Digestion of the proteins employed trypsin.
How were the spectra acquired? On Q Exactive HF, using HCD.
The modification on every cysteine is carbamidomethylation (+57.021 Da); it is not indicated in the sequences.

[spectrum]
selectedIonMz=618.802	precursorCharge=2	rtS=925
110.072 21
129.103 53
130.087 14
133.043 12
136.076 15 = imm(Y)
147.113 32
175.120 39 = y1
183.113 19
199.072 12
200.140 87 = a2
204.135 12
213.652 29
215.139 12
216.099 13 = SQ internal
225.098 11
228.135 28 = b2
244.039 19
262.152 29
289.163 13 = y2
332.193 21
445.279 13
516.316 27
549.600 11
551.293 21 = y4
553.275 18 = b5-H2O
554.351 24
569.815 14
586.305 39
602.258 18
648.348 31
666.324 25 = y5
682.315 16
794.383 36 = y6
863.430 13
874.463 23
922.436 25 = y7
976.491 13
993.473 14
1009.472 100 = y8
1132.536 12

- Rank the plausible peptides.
  * NLSQQDYVNR (very strong, 99%)

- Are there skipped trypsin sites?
  No site was missed.

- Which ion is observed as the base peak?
  The peak at m/z 1009.472 belongs to y8, i.e. the last 8 residues (SQQDYVNR), charge 1+.

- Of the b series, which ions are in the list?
  b2.

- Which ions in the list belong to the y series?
  y1, y2, y4, y5, y6, y7 and y8.